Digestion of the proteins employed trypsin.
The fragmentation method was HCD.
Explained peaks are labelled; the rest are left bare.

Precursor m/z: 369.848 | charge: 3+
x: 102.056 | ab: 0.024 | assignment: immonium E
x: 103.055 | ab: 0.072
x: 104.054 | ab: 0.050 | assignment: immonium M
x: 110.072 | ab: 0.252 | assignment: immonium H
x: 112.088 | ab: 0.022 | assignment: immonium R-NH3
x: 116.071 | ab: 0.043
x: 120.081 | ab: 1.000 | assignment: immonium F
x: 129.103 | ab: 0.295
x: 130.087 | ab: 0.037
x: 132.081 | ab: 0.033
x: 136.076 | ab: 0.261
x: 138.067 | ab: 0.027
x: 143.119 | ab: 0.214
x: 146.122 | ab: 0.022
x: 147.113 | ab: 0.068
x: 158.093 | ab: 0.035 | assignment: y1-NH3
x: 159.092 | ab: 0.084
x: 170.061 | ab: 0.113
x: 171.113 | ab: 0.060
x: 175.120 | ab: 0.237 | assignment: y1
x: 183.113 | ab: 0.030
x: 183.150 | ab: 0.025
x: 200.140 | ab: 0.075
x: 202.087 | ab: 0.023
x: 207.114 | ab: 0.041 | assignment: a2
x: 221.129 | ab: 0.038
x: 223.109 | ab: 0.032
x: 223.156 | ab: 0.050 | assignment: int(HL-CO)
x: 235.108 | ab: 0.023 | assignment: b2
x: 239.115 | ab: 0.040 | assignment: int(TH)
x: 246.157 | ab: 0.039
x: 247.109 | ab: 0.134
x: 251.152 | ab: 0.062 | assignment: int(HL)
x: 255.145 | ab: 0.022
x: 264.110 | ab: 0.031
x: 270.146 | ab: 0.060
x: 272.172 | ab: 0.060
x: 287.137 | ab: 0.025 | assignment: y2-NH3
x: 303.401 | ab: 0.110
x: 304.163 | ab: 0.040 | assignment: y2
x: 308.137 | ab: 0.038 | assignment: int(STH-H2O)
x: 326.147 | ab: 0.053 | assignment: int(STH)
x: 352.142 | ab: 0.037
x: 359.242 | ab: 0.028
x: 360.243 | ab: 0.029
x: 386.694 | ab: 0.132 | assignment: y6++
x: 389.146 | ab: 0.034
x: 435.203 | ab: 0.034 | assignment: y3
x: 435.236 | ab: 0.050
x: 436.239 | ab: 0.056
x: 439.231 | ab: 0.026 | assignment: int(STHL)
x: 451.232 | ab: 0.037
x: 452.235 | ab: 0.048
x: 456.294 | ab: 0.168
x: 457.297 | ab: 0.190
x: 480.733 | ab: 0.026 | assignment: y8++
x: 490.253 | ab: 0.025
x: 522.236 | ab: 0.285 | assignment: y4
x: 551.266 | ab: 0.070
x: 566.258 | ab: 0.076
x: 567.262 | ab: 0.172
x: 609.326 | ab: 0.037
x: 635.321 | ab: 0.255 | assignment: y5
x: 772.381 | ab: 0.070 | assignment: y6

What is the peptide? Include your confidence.
FSTHLSMER - very high, 99%

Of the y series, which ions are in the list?
y1, y2, y3, y4, y5, y6 and y8.

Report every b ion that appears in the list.
b2.

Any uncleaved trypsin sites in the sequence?
The peptide contains none.